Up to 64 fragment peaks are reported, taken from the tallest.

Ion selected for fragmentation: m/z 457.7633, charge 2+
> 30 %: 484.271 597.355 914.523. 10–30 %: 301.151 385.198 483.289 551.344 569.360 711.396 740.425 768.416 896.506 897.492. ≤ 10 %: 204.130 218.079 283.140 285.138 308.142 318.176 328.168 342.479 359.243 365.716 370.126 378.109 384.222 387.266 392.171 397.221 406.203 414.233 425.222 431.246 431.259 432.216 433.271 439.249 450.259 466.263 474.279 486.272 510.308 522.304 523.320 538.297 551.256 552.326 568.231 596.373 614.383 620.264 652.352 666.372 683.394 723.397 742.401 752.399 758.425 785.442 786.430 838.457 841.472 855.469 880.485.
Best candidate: RPMVINGK - 0.99
Chemical formula: C39H71N13O10S
Calculated mass: 913.5168 Da
Explained intensity: 62%
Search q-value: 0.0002
Protein match: Dihydrolipoyllysine-residue succinyltransferase component of 2-oxoglutarate dehydrogenase complex (sucB, A0A0H3C529)
Position in protein: 351-358
Measured neutral mass: 913.512 Da
Specificity: one end was not made by the enzyme
Fragment annotation: 204.130 [y2]; 301.151 [y3-NH3]; 318.176 [y3]; 328.168 [PMV internal]; 384.222 [VING internal]; 385.198 [b3]; 414.233 [y4-NH3]; 431.259 [y4]; 466.263 [b4-H2O]; 484.271 [b4]; 569.360 [a5]; 597.355 [b5]; 711.396 [b6]; 740.425 [a7]; 758.425 [y7]; 768.416 [b7]; 914.523 [p]

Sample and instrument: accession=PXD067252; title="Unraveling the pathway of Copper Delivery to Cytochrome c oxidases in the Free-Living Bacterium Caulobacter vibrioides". The origin of the sample is Caulobacter vibrioides NA1000. Sample details: strain: NA1000; material: whole cells. Protein digestion was performed with trypsin. Which instrument? timsTOF Pro.